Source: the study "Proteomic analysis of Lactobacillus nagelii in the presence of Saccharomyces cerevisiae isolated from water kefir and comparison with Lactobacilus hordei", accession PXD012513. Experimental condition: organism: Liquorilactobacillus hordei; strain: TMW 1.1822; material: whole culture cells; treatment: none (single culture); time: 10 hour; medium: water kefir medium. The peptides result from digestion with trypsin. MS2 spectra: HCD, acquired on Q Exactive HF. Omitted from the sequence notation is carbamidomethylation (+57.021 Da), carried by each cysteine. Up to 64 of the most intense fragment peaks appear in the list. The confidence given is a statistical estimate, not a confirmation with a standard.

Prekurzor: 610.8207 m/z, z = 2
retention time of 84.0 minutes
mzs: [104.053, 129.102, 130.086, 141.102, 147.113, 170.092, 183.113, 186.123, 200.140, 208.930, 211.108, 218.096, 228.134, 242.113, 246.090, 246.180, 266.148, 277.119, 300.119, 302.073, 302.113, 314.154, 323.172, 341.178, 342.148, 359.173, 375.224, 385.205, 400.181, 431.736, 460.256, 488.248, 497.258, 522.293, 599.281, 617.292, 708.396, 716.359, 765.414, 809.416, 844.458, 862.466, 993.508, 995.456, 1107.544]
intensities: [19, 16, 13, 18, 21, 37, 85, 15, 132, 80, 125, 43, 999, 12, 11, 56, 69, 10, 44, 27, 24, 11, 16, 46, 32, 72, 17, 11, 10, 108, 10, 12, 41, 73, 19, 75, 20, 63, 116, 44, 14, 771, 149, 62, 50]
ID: INMPGSVFEVK
Confidence: near certain
Monoisotopic mass: 1219.6271 Da
Matched intensity: 81%
Bond coverage: 9 of 10
From protein: Acetate kinase (ackA, A0A3S6QMF0)
Protein positions: 35-45
Taxon: Liquorilactobacillus hordei
Measured neutral mass: 1219.627 Da
Fragment matches: 104.053 (imm(M)); 129.102 (y1-18); 130.086 (y1-17); 147.113 (y1); 200.140 (a2); 211.108 (b2-17); 218.096 (int(NM-28)); 228.134 (b2); 242.113 (int(PGS)); 246.090 (int(NM)); 246.180 (y2); 277.119 (int(FE)); 342.148 (b3-17); 359.173 (b3); 375.224 (y3); 431.736 (y8(2+)); 488.248 (y9-18(2+)); 497.258 (y9(2+)); 522.293 (y4); 617.292 (int(PGSVFE)); 708.396 (y6); 765.414 (y7); 844.458 (y8-18); 862.466 (y8); 993.508 (y9); 1107.544 (y10)